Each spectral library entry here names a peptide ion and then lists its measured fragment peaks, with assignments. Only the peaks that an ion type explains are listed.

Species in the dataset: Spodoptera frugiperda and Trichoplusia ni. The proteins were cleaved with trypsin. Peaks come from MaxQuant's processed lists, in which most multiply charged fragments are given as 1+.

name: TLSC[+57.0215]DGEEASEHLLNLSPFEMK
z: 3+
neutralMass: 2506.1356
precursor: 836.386
peakList:
  120.081: 29  # immonium F
  129.102: 36  # y(1)-H2O
  130.086: 24  # y(1)-NH3
  147.113: 89  # y(1)
  173.129: 25  # internal LS-CO
  187.144: 999  # a(2)
  201.124: 32  # internal LS
  215.139: 241  # b(2)
  217.134: 22  # internal PF-CO
  245.128: 23  # internal PF
  248.071: 73  # internal SC[+57.0215]
  276.065: 30  # internal C[+57.0215]D
  278.154: 154  # y(2)
  363.097: 25  # internal SC[+57.0215]D
  374.172: 122  # internal PFE
  389.187: 32  # y(3)-H2O
  461.204: 21  # internal SPFE
  554.267: 22  # y(4)
  651.319: 385  # y(5)
  738.351: 210  # y(6)
  808.411: 20  # y(14) 2+
  851.435: 32  # y(7)
  965.473: 77  # y(8)
  1078.552: 105  # y(9)
  1191.648: 114  # y(10)
Conf.: 0.99

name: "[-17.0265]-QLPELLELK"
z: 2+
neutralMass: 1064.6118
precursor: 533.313
peakList:
  129.102: 37  # y(1)-H2O
  147.113: 56  # y(1)
  197.128: 111  # a(2)
  199.108: 90  # internal PE-CO
  227.103: 269  # internal PE
  260.198: 178  # y(2)
  322.179: 36  # b(3)
  340.188: 104  # internal LPE
  356.219: 34  # internal ELL
  371.233: 36  # y(3)-H2O
  389.238: 30  # y(3)
  412.252: 30  # y(7)-H2O 2+
  451.217: 51  # b(4)
  453.274: 39  # internal LPEL
  502.325: 111  # y(4)
  582.313: 110  # internal PELLE
  615.407: 217  # y(5)
  744.453: 198  # y(6)
  841.504: 999  # y(7)
Conf.: 0.99

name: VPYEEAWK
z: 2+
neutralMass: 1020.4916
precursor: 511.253
peakList:
  129.102: 32  # y(1)-H2O
  130.087: 24  # y(1)-NH3
  136.076: 24  # immonium Y
  147.113: 52  # y(1)
  159.092: 39  # immonium W
  169.134: 44  # a(2)
  197.129: 31  # b(2)
  233.129: 78  # internal PY-CO
  261.124: 36  # internal PY
  330.130: 19  # internal EEA
  333.193: 43  # y(2)
  390.166: 33  # internal PYE
  404.231: 38  # y(3)
  422.154: 15  # internal YEE
  493.192: 21  # internal YEEA
  519.209: 23  # internal PYEE
  533.272: 52  # y(4)
  590.246: 59  # internal PYEEA
  644.303: 19  # y(5)-H2O
  662.315: 172  # y(5)
  776.324: 20  # internal PYEEAW
  825.379: 377  # y(6)
  922.431: 999  # y(7)
Conf.: 0.99

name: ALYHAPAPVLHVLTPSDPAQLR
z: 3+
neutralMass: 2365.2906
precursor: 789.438
peakList:
  175.119: 46  # y(1)
  209.104: 66  # internal HA
  457.259: 57  # a(4)
  478.306: 59  # internal PAPVL
  485.253: 107  # b(4)
  556.290: 288  # b(5)
  584.350: 999  # y(5)
  585.822: 225  # b(11) 2+
  724.376: 78  # b(7)
  883.464: 674  # y(8)
  920.497: 193  # b(9)
  984.515: 494  # y(9)
  1033.584: 591  # b(10)
  1097.594: 742  # y(10)
  1196.672: 298  # y(11)
  1269.715: 152  # b(12)
  1333.721: 102  # y(12)
  1811.025: 294  # y(17)
Conf.: 0.99